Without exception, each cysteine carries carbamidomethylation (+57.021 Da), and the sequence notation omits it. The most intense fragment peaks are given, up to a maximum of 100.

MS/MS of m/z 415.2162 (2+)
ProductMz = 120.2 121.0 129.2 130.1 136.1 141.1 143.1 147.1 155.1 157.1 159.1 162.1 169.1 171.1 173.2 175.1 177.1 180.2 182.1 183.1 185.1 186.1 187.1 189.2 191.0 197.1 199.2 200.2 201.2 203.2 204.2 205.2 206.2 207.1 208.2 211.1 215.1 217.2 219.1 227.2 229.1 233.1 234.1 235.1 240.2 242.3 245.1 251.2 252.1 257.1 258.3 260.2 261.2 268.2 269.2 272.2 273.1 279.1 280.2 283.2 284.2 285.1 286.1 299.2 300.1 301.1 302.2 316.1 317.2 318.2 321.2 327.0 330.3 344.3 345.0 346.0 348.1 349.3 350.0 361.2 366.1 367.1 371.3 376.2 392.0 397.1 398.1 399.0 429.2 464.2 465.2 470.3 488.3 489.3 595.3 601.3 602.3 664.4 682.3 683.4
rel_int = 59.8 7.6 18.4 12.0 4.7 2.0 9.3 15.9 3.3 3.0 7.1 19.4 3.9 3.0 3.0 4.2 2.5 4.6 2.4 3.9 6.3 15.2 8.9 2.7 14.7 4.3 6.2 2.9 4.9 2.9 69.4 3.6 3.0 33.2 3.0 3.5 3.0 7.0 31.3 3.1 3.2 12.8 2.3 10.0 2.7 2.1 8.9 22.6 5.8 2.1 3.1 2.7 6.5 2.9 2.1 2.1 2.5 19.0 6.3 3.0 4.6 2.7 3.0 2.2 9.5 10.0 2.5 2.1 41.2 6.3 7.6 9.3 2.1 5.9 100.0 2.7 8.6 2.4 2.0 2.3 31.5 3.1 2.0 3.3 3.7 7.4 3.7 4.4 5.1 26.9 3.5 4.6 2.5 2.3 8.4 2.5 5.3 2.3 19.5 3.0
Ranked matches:
1) FSMFLGK [almost certain]
Modifications: none; Molecular formula: C40H60N8O9S; Explained intensity: 36%; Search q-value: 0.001; Species: Homo sapiens; Specificity: one end was not made by the enzyme
Annotation: 147.1 -> y1 +K, 204.2 -> y2 +G, 317.2 -> y3 +L, 464.2 -> y4 +F, 233.1 -> y4++, 595.3 -> y5 +M, 682.3 -> y6 +S, 235.1 -> b2 +FS, 366.1 -> b3 +M, 129.2 -> y1-H2O, 186.1 -> y2-H2O, 299.2 -> y3-H2O, 217.2 -> b2-H2O, 348.1 -> b3-H2O, 207.1 -> a2, 367.1 -> b3 isotope, 465.2 -> y4 isotope

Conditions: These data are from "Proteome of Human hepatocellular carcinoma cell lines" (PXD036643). This sample is of Homo sapiens origin. Proteomic profiling of nine commonly used hepatocellular carcinoma cell lines, with each cell line's digest fractionated by high-pH reversed-phase chromatography into six fractions and analysed by data-dependent LC-MS/MS. The aim is a proteome overview of the cell lines and a spectral library for DIA quantification. The runs here are the six fractions of one replicate of the HCCLM3 cell line. Sample conditions: run type: fraction series; strain: HCCLM3; material: cultured cells; health: hepatocellular carcinoma; medium: DMEM with 10% fetal bovine serum; extract: whole-cell lysate tryptic peptides, high-pH reversed-phase fractionated; fraction: 1. Protein cleavage by trypsin. The spectra come from Q Exactive HF, and fragmentation was by HCD. Fragment m/z values are accurate only to about 0.5.